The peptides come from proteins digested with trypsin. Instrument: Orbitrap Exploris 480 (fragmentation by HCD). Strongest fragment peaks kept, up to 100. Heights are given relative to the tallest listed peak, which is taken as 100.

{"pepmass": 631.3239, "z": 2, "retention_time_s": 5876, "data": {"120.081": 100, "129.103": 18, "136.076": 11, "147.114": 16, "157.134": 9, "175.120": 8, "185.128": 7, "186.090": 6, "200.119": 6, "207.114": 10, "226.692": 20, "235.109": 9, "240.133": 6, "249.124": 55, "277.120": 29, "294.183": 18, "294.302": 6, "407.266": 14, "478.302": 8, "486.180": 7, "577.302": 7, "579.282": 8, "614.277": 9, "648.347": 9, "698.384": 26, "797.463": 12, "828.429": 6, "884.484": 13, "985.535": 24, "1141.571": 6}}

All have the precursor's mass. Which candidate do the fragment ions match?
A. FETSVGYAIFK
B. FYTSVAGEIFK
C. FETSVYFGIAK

The answer is A. Series b and y, matched ions: 9 for A, 3 for B and 6 for C.

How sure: very high
Ions assigned: 120.081 imm. F, 129.103 y1-H2O, 136.076 imm. Y, 147.114 y1, 157.134 AI-CO internal, 185.128 AI internal, 207.114 YA-CO internal, 235.109 YA internal, 249.124 a2, 277.120 b2, 294.183 y2, 407.266 y3, 478.302 y4, 698.384 y6, 797.463 y7, 884.484 y8, 985.535 y9